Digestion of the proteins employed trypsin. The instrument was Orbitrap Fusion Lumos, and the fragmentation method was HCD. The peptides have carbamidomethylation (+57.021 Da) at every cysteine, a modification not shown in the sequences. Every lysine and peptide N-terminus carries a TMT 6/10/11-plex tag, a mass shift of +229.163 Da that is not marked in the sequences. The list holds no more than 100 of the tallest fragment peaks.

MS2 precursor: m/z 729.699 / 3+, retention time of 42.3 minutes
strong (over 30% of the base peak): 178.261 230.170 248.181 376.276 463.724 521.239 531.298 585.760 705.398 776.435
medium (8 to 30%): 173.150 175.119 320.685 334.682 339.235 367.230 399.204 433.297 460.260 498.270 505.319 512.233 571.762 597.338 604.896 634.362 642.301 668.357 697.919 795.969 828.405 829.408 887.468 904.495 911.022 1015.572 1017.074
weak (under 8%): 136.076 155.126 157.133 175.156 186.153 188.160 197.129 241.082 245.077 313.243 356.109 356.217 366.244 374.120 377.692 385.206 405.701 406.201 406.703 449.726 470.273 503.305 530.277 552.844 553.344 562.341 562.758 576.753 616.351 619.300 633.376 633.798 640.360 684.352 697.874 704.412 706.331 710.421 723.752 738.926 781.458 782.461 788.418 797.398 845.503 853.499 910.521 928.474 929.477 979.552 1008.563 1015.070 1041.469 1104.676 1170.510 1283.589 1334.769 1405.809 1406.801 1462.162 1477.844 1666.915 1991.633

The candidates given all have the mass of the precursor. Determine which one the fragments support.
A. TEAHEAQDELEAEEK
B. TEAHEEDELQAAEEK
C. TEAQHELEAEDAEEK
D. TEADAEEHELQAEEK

B, which is TEAHEEDELQAAEEK.

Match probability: 99%
What each peak is:
y1 +K: 376.276
y2 +E: 505.319
y3 +E: 634.362
y4 +A: 705.398
y5 +A: 776.435
y6 +Q: 904.495
b2 +TE: 460.260
b3 +A: 531.298
b4 +H: 668.357
b4^2: 334.682
b5 +E: 797.398
b5^2: 399.204
b6^2 +E: 463.724
b7 +D: 1041.469
b7^2: 521.239
b8 +E: 1170.510
b8^2: 585.760
b9 +L: 1283.589
b9^2: 642.301
b10^2 +Q: 706.331
y3-H2O: 616.351
y6-NH3: 887.468
b7-H2O^2: 512.233
b8-H2O^2: 576.753
a3: 503.305
a4: 640.360
internal-ED: 245.077
internal-EED-H2O: 356.109
internal-EED: 374.120
tag ion: 230.170